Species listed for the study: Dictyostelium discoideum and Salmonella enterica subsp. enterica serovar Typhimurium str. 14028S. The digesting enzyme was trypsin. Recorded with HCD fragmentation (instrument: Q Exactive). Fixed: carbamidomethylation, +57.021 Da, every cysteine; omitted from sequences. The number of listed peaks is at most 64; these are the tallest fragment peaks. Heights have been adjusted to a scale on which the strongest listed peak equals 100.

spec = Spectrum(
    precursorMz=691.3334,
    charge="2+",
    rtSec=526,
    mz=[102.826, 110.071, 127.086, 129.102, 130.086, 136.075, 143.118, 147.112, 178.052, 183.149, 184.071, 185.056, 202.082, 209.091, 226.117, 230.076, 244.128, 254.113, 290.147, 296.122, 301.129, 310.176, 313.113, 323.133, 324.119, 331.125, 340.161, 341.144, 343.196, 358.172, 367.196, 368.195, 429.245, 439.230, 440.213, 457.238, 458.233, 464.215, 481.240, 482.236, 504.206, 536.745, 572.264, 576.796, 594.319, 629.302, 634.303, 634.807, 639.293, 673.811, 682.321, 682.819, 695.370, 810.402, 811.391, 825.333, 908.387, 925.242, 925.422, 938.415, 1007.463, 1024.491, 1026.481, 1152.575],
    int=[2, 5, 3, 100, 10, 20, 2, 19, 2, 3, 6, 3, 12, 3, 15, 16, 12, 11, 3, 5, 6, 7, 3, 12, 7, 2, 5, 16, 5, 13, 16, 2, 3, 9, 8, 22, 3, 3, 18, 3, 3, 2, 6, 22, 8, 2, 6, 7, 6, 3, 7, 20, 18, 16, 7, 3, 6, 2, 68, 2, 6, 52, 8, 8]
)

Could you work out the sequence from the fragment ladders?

Neutral mass 1380.652 Da (precursor m/z 691.3334, 2+).

The y series is read from the C-terminus and starts from water plus a proton (19.018):
y1 147.112: +128.094 = K
y2 310.176: +163.064 = Y
y3 367.196: +57.020 = G
y4 481.240: +114.044 = N
y5 594.319: +113.079 = L/I
y6 695.370: +101.051 = T
y7 810.402: +115.032 = D
y8 925.422: +115.020 = D
y9 1024.491: +99.069 = V
y10 1152.575: +128.084 = K
The whole peptide (MH+) lies 229.08 above the last y ion, matching a gap consistent with D + N

b-ion ladder, read starting at the N-terminus, from a single proton (1.007):
b2 230.076: +229.069 = a gap consistent with D + N
b3 358.172: +128.096 = K
b4 457.238: +99.066 = V
b5 572.264: +115.026 = D

These steps get as far as {229.069}KVDDTLNGYK, leaving the gaps open. Read L as L or I.

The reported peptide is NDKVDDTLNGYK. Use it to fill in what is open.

- ND: calculated 229.070, observed 229.069
Its calculated mass is 1380.652 Da, and the precursor gives 1380.652.

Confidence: almost certain, 99%
Labelled peaks:
- 129.102: y1-H2O
- 925.422: y8
- 1024.491: y9
- 576.796: y10(2+)
- 457.238: b4
- 682.819: parent-NH3(2+)
- 136.075: Imm-Y
- 147.112: y1
- 695.370: y6
- 481.240: y4
- 341.144: b3-NH3
- 367.196: y3
- 810.402: y7
- 230.076: b2
- 358.172: b3
- 244.128: DK internal
- 202.082: a2
- 130.086: y1-NH3
- 439.230: b4-H2O
- 440.213: b4-NH3
- 594.319: y5
- 1152.575: y10
- 310.176: y2
- 634.807: y11(2+) 13C
- 682.321: parent-H2O(2+)
- 1007.463: y9-NH3
- 572.264: b5
- 908.387: y8-NH3
- 634.303: y11(2+)
- 340.161: b3-H2O
- 343.196: DKV internal
- 464.215: y4-NH3
- 429.245: a4
- 536.745: b10(2+)